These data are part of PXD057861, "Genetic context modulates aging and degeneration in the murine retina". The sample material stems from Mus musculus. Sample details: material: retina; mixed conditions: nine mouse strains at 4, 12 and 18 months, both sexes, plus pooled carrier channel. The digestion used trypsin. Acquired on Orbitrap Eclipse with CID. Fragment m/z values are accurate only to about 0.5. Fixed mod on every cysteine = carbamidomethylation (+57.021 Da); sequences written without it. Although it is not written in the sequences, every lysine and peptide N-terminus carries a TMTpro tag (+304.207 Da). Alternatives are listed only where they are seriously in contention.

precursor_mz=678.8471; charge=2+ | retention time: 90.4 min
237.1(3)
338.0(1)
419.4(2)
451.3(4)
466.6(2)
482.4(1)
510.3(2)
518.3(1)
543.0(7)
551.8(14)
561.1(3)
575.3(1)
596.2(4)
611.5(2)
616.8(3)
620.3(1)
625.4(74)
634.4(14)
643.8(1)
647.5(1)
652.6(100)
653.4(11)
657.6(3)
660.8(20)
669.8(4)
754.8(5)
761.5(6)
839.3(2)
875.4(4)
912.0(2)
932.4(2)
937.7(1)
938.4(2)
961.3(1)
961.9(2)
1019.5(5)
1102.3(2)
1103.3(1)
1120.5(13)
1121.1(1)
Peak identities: 237.1 is y2+, 596.2 is y6+, 669.8 is parent-H2O++, 761.5 is b4+, 875.4 is b5+, 932.4 is b6+, 1019.5 is b7+, 1120.5 is b8+
First choice: NVGWNGSTFA (prob. 90%)
Modified residues: only the fixed ones | Calculated mass: 1355.6795 Da | Backbone bonds with an ion: 5 of 9 | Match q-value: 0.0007 | Protein match: Macrophage migration inhibitory factor (Mif, P34884) | Position in protein: 106-115 | Cleavage: one end was not made by the enzyme | Order not fixed by the main ion series: N1-W4, F9-A10